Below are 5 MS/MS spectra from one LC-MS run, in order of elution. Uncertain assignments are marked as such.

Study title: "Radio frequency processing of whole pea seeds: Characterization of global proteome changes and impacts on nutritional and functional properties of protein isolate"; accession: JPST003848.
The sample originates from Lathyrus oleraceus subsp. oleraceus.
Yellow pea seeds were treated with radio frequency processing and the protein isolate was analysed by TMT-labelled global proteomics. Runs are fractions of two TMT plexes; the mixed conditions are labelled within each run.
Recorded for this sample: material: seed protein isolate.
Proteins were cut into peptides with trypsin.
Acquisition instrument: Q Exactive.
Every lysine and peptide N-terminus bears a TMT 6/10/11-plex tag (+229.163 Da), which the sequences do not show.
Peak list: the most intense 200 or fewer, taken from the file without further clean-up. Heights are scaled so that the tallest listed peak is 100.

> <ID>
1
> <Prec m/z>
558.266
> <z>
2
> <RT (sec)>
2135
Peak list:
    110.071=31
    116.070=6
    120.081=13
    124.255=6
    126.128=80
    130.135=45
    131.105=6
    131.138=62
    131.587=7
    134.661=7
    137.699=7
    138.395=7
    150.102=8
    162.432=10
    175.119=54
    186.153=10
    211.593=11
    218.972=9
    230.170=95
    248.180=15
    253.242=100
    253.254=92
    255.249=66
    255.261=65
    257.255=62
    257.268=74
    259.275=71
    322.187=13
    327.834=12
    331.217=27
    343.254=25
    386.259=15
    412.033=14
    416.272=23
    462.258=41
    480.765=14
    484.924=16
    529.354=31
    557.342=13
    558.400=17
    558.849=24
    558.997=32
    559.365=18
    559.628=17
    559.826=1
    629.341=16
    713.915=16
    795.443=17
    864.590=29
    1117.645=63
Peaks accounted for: -
What it could be: unidentified

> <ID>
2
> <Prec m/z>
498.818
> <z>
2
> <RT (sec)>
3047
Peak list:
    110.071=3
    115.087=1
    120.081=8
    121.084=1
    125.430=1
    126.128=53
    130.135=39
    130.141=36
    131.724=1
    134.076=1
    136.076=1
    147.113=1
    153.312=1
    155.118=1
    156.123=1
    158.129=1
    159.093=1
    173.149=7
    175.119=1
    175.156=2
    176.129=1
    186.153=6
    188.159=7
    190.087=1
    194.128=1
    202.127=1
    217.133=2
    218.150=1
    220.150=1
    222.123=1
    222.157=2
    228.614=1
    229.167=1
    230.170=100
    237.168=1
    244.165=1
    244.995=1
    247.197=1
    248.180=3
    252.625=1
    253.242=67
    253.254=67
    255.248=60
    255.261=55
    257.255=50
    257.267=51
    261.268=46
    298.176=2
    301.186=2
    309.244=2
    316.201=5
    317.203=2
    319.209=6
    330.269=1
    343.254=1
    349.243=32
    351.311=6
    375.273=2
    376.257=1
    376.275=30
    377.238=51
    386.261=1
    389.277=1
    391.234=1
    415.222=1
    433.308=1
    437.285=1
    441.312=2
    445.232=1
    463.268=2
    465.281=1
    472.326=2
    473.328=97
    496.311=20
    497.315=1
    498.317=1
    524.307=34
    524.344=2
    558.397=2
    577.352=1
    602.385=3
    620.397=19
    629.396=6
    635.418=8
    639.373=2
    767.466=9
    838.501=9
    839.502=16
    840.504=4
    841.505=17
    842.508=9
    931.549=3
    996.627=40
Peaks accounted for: -
What it could be: no confident match

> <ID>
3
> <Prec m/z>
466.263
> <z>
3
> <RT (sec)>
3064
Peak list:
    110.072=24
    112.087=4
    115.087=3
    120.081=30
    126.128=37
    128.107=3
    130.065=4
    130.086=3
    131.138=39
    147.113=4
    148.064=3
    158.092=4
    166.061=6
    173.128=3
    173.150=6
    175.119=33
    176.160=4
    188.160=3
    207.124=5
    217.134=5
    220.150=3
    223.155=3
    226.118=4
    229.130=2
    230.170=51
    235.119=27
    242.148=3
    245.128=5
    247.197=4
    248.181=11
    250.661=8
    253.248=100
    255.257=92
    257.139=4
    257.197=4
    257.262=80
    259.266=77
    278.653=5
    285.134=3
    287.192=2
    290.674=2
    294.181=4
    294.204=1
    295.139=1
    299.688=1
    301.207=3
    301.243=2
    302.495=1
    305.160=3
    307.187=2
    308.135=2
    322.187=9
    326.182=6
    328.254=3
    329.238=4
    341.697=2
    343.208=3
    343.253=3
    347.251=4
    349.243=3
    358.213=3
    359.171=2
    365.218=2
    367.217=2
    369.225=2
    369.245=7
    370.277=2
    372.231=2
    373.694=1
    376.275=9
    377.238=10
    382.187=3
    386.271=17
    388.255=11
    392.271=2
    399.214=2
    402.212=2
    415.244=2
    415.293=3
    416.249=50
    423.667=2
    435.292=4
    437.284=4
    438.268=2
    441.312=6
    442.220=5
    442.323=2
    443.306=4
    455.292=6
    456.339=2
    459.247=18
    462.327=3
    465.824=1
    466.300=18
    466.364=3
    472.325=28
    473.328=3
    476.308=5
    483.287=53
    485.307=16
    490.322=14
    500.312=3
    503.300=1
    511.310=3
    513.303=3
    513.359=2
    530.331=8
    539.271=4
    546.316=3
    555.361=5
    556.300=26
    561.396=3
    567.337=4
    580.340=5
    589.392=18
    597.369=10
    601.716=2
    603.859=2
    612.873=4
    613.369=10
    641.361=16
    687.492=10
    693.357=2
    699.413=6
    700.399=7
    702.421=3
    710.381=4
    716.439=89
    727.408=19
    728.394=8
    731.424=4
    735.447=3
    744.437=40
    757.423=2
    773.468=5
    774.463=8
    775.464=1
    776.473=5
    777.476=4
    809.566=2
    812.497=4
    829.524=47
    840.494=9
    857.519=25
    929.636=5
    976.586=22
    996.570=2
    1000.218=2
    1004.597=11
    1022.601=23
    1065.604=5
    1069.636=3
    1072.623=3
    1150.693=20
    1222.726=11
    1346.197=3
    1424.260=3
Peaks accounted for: 230.170 intact tag, 416.249 b1, 131.138 reporter, 126.128 reporter, 175.119 y1, 120.081 imm. F, 556.300 y4, 110.072 imm. H, 459.247 y3, 641.361 b3, 485.307 a2, 388.255 a1, 613.369 a3, 322.187 y2, 728.394 b4, 700.399 a4, 442.220 y3-NH3, 278.653 y4++, 710.381 b4-H2O, 158.092 y1-NH3, 539.271 y4-NH3, 112.087 imm. R-NH3, 513.303 b2, 305.160 y2-NH3
What it could be:
- WPQSLPHFR, probability 99%
Intensity explained: 25%; Cleavages seen: 8 of 8; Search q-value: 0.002; Residues whose order the peaks leave open: none

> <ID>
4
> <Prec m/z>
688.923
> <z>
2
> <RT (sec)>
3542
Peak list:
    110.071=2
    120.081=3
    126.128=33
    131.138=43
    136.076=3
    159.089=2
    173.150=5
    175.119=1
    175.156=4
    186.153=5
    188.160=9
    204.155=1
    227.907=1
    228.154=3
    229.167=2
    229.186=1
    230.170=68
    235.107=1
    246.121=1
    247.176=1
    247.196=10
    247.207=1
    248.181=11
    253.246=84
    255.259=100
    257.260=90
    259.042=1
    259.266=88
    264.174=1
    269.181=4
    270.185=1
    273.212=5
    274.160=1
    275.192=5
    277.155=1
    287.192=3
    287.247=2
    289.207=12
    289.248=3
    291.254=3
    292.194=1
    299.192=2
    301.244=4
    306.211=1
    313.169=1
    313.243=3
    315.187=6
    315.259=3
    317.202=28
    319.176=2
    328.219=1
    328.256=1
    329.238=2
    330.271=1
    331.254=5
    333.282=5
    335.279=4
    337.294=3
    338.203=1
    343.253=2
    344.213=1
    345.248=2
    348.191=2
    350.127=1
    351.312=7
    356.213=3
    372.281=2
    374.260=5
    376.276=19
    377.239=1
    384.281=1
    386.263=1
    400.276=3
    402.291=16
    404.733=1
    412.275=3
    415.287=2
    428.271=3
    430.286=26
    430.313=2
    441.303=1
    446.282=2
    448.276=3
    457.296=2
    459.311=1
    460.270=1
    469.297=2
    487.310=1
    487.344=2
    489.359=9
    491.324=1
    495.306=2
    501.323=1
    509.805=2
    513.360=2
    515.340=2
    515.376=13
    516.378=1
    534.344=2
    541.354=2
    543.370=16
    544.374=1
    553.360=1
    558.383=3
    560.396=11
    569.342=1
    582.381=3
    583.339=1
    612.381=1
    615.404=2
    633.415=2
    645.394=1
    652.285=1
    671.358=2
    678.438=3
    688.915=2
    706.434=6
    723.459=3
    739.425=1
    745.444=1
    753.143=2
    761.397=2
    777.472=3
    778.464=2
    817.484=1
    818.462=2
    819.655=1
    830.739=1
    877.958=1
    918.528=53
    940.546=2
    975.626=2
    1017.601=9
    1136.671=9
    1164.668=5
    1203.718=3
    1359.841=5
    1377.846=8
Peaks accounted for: -
What it could be: unassigned

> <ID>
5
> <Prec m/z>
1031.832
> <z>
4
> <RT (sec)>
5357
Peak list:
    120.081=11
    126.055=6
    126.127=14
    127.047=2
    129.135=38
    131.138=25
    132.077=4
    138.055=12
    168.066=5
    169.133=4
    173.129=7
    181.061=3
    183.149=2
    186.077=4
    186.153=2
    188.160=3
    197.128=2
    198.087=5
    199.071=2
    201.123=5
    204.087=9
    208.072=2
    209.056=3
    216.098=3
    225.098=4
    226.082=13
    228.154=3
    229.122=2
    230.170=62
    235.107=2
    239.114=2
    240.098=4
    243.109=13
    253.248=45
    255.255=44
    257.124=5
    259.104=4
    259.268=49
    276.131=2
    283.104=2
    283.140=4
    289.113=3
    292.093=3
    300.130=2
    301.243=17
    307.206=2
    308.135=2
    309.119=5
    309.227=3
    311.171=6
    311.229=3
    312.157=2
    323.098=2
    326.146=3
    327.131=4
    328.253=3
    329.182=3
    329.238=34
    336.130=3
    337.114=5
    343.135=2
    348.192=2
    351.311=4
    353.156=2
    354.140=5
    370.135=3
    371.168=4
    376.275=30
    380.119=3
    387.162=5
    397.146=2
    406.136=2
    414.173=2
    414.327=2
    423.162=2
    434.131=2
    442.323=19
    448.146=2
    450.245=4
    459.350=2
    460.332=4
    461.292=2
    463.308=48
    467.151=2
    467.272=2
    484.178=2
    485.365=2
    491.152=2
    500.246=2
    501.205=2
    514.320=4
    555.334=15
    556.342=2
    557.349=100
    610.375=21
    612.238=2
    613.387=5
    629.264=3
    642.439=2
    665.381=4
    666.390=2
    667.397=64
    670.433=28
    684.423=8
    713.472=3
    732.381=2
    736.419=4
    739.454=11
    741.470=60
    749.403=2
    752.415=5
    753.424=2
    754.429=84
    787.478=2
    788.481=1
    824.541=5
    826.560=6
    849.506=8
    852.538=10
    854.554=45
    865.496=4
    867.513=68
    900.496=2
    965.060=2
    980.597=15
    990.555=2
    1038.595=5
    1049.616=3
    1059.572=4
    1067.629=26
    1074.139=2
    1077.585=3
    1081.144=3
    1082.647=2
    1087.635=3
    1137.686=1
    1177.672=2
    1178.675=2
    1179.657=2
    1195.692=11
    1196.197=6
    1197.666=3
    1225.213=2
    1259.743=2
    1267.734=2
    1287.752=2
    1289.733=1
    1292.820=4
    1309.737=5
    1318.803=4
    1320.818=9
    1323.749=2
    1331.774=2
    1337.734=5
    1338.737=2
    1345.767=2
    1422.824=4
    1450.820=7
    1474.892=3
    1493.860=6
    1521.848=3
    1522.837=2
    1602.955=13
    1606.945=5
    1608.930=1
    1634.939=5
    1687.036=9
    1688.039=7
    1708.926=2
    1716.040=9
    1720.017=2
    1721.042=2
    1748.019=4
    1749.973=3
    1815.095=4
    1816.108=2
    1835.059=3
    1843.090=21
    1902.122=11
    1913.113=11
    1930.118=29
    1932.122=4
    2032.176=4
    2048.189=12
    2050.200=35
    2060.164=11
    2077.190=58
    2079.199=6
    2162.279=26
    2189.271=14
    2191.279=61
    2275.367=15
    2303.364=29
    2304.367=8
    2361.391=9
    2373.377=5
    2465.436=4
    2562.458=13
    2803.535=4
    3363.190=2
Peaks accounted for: -
What it could be: no peptide assigned
Some peaks fit a peptide that may have been co-isolated: VLDLAIPVNRPGQIQSFLLSGNQNQQSILSGFSK, charge 4, m/z 1032.59; its peaks: 376.275 y1, 442.323 b2, 463.308 y2, 557.349 b3, 610.375 y3, 667.397 y4, 670.433 b4, 741.470 b5, 754.429 y5, 854.554 b6, 867.513 y6, 980.597 y7, 1067.629 y8, 1195.692 y9, 1320.818 b10, 1323.749 y10, 1474.892 b12, 1602.955 b13, 1716.040 b14, 2191.279 b18, 2304.367 b19, 2562.458 b22